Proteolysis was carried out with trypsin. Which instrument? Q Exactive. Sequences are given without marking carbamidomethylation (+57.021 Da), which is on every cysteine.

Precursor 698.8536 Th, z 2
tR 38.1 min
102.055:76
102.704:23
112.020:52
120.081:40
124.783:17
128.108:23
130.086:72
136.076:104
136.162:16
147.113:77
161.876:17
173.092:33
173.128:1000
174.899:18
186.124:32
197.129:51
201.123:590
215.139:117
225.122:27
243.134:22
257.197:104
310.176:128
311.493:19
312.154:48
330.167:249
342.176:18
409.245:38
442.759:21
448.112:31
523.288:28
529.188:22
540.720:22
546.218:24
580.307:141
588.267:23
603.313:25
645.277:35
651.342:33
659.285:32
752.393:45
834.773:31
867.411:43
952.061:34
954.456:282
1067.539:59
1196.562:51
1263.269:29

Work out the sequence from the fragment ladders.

Neutral precursor mass: 1395.693 Da, from m/z 698.8536 at charge 2+.

y fragments, read from the C-terminus, starting with one water and one proton (19.018):
y1 147.113: +128.095 = K
y2 310.176: +163.063 = Y
y3 409.245: +99.069 = V
y4 523.288: +114.043 = N
y5 580.307: +57.019 = G
y6 651.342: +71.035 = A
y7 752.393: +101.051 = T
y8 867.411: +115.018 = D
y9 954.456: +87.045 = S
y10 1067.539: +113.083 = L/I
Whole peptide (MH+) minus the last y ion: 329.16 = an unread stretch

b ladder, read from the N-terminal end, beginning with a proton (1.007):
b2 201.123: +200.116 = possibly L/I + S, or T + V
b3 330.167: +129.044 = E

These singly charged ions give only part of the sequence: {200.116}ELSDTAGNVYK. Each L may be isoleucine.

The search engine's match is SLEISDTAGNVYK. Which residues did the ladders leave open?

- SL: calculated 200.116, observed 200.116
Calculated mass 1395.688 Da; observed 1395.693 Da.

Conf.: almost certain, 99%
Identified fragments: y1 at 147.113; y2 at 310.176; y3 at 409.245; y4 at 523.288; y5 at 580.307; y6 at 651.342; y7 at 752.393; y8 at 867.411; y9 at 954.456; y10 at 1067.539; b2 at 201.123; b3 at 330.167; y1-NH3 at 130.086; b3-H2O at 312.154; a2 at 173.128; int TA at 173.092; int LE-CO at 215.139; int LE-H2O at 225.122; int LE at 243.134; int AGNV at 342.176; Imm-E at 102.055; Imm-Y at 136.076